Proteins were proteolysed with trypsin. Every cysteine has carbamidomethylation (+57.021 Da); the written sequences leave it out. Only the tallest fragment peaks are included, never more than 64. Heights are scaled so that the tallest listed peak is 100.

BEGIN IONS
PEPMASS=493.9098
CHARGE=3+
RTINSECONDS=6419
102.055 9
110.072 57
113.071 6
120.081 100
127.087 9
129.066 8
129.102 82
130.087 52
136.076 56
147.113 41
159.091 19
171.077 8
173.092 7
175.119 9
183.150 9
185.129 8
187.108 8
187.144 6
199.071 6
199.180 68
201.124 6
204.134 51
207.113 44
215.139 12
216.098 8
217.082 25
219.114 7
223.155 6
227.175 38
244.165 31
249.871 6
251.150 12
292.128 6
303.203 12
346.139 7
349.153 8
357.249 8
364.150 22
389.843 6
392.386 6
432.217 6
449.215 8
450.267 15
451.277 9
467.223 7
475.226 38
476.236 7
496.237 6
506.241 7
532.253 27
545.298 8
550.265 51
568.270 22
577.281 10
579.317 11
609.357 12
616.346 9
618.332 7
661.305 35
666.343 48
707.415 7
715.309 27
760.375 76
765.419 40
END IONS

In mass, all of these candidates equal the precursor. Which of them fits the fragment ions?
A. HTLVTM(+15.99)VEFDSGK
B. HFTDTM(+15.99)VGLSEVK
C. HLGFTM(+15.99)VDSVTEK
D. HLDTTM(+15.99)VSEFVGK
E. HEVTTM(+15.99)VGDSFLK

HLDTTM(+15.99)VSEFVGK, labeled D.

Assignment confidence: 99%
What each peak is: 102.055 is imm(E), 110.072 is imm(H), 120.081 is imm(F), 129.102 is y1-H2O, 130.087 is y1-NH3, 147.113 is y1, 187.108 is y2-NH3, 199.071 is int(DT-H2O), 204.134 is y2, 217.082 is int(DT), 223.155 is a2, 251.150 is b2, 303.203 is y3, 346.139 is int(SEF-H2O), 349.153 is b6-H2O++, 364.150 is int(SEF), 449.215 is b4-H2O, 450.267 is y4, 467.223 is b4, 550.265 is b5-H2O, 568.270 is b5, 579.317 is y5, 666.343 is y6, 715.309 is b6, 765.419 is y7